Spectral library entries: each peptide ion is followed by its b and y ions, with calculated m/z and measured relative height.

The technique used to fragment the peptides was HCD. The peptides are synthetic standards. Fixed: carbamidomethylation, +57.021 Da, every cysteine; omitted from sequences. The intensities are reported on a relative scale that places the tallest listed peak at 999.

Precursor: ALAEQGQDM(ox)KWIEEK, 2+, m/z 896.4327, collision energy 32
147.113	390	y1
185.128	999	b2
256.166	809	b3
276.155	759	y2
385.208	410	b4
405.198	799	y3
490.250	10	y7^2
513.267	190	b5
518.282	649	y4
570.288	90	b6
637.795	60	b11^2
640.303	170	y10^2
694.337	10	b12^2
698.347	130	b7
704.361	819	y5
758.859	10	b13^2
768.854	280	y12^2
804.372	629	y13^2
813.374	180	b8
823.380	20	b14^2
832.456	240	y6
860.914	110	y14^2
960.409	60	b9
979.492	270	y7
1088.504	140	b10
1094.519	250	y8
1222.577	100	y9
1274.583	160	b11
1279.599	569	y10
1387.667	140	b12
1407.657	90	y11
1516.710	90	b13
1536.700	80	y12
1607.737	40	y13

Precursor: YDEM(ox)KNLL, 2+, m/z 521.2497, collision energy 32
132.102	679	y1
245.186	250	y2
279.098	999	b2
359.229	20	y3
382.205	30	y6^2
399.160	150	b6^2
408.140	250	b3
455.702	110	b7^2
487.324	460	y4
555.176	250	b4
634.359	200	y5
683.271	280	b5
763.402	290	y6
797.313	769	b6
878.429	410	y7
910.398	220	b7

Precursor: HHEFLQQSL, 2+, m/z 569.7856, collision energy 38
110.071	360	immonium H
132.102	380	y1
219.134	490	y2
275.125	999	b2
276.122	200	b4^2
332.664	90	b5^2
347.193	30	y3
396.693	180	b6^2
404.168	350	b3
460.722	40	b7^2
551.236	879	b4
664.320	719	b5
792.379	350	b6
920.437	40	b7

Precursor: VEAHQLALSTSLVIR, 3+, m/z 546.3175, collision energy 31
175.119	276	y1
229.118	172	b2
283.140	103	b5^2
288.203	207	y2
339.682	103	b6^2
387.271	655	y3
437.214	103	b4
475.259	69	b9^2
500.355	827	y4
565.273	276	b5
587.388	999	y5
678.357	379	b6
688.435	551	y6
749.394	964	b7
769.438	34	y14^2
775.467	861	y7
862.478	276	b8
888.551	276	y8
949.510	34	b9
959.588	69	y9

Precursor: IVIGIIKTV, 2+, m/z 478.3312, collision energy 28
118.086	20	y1
213.160	999	b2
219.134	80	y2
287.202	20	y5^2
326.244	50	b3
347.229	300	y3
372.255	140	y7^2
383.265	100	b4
460.313	200	y4
496.349	70	b5
573.397	100	y5
609.433	20	b6
630.419	629	y6
743.503	969	y7
838.576	20	b8
842.571	110	y8

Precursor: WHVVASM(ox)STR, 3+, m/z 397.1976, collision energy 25
175.119	100	y1
182.103	10	y3^2
255.621	80	y4^2
261.645	10	b4^2
276.167	140	y2
297.163	20	b5^2
299.137	120	y5^2
324.146	340	b2
334.655	30	y6^2
340.679	20	b6^2
363.199	999	y3
423.214	320	b3
502.253	20	y9^2
510.234	270	y4
522.282	270	b4
593.319	290	b5
597.266	180	y5
668.303	50	y6
680.352	120	b6
767.372	10	y7

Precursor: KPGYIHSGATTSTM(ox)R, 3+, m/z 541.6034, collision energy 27
175.119	20	y1
226.155	50	b2
306.145	20	y5^2
348.695	230	b6^2
356.668	30	y6^2
392.211	160	b7^2
420.722	120	b8^2
423.202	50	y3
446.240	40	b4
456.240	280	b9^2
464.214	50	y9^2
506.764	140	b10^2
510.234	180	y4
532.743	80	y10^2
557.288	60	b11^2
559.324	100	b5
589.285	20	y11^2
600.804	20	b12^2
611.282	230	y5
670.817	20	y12^2
696.383	130	b6
699.328	160	y13^2
712.329	230	y6
747.854	999	y14^2
783.367	90	y7
840.388	150	y8
911.473	30	b9
927.420	160	y9
1012.521	10	b10
1064.479	30	y10

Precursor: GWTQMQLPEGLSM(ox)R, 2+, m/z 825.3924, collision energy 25
175.119	20	y1
244.108	70	b2
345.156	30	b3
409.186	110	y3
473.214	30	b4
579.292	60	y5
589.289	10	y10^2
604.255	90	b5
653.318	60	y11^2
703.842	110	y12^2
708.334	30	y6
732.313	70	b6
805.387	999	y7
845.397	250	b7
918.471	280	y8
1046.530	240	y9
1177.570	150	y10
1241.598	30	b11
1305.629	40	y11

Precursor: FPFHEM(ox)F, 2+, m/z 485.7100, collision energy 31
166.086	517	y1
245.128	213	b2
313.122	202	y2
403.171	292	b6^2
412.176	999	y6^2
529.256	146	b4
579.223	449	y4
726.292	517	y5
805.334	191	b6
823.344	876	y6

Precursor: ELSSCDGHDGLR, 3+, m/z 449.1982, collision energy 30
175.119	250	y1
243.134	30	b2
299.159	110	y5^2
327.670	190	y6^2
345.224	380	y3
385.183	270	y7^2
460.251	270	y4
465.198	999	y8^2
508.714	789	y9^2
552.230	779	y10^2
597.310	130	y5
654.332	370	y6
769.359	390	y7
929.389	160	y8